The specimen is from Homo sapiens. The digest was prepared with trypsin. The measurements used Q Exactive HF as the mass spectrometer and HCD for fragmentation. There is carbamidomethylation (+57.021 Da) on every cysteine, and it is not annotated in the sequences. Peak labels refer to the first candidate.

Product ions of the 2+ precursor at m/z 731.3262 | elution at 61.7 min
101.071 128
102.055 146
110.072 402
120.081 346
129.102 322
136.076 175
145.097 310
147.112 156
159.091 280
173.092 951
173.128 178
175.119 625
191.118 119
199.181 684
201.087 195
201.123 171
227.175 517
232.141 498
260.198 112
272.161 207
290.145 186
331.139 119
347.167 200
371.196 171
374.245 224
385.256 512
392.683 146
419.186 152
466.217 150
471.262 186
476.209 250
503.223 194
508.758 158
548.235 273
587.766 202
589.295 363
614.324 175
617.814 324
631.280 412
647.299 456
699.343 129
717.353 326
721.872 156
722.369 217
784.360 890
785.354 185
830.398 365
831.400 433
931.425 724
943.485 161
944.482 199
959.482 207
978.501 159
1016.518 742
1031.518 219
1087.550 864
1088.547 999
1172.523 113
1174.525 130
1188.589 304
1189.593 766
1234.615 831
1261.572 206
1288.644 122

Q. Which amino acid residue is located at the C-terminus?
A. Arginine, symbol R.

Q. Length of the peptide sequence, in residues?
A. Peptide length = 12 residues.

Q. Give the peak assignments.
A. y1+ = 175.119; y2+ = 290.145; y3+ = 419.186; y4+ = 548.235; y5+ = 647.299; y6+ = 784.360; y6++ = 392.683; y7+ = 931.425; y7++ = 466.217; y9+ = 1174.525; y9++ = 587.766; y10+ = 1261.572; y10++ = 631.280; b2+ = 201.087; a2+ = 173.092; int SGW = 331.139; imm(E) = 102.055; imm(H) = 110.072; imm(F) = 120.081; imm(W) = 159.091

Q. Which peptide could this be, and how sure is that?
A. AESGWFHVEEDR
Assignment confidence: very high

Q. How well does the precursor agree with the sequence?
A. Error in ppm: +4.0 (calculated m/z 731.3233).

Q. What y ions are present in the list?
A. y1, y2, y3, y4, y5, y6, y7, y9 and y10.

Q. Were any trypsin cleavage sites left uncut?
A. None were missed.

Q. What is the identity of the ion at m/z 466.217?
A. The ion y7++ accounts for m/z 466.217: the last 7 residues (FHVEEDR), charge 2+.